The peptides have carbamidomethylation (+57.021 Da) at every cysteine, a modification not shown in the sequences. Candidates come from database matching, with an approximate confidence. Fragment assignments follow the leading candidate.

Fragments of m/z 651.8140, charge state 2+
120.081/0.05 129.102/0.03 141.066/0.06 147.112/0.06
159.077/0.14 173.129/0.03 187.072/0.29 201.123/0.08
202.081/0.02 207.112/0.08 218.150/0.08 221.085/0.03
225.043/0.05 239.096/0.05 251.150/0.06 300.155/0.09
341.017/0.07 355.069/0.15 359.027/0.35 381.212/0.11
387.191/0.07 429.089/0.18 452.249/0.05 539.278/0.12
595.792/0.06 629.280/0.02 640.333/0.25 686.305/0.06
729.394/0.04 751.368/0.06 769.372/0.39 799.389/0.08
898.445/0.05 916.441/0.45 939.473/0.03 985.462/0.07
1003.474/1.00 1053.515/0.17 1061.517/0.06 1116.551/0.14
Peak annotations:
mz,ion
147.112,y(1)
218.150,y(2)
381.212,y(3)
452.249,y(4)
539.278,y(5)
640.333,y(6)
769.372,y(7)
916.441,y(8)
1003.474,y(9)
1116.551,y(10)
187.072,b(2)
300.155,b(3)
387.191,b(4)
129.102,y(1)-H2O
201.123,y(2)-NH3
751.368,y(7)-H2O
985.462,y(9)-H2O
159.077,a(2)
120.081,imm F
Peptide matches: {"GEISFETSAYAK": 0.99}
PTMs: none; Calculated mass: 1301.6139 Da; Matched intensity: 67%; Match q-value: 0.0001; Species: Trichoplusia ni; Observed mass: 1301.613 Da

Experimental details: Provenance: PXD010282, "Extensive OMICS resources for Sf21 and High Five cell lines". Species in the dataset: Spodoptera frugiperda and Trichoplusia ni. Experimental condition: strain: High Five; material: cells; extract: tryptic peptides, high pH reversed-phase prefractionated; method: MaxQuant Andromeda peak list, HCD FTMS. Enzyme used for proteolysis: trypsin. Fragments with a clear isotope pattern were recalculated as singly charged ions.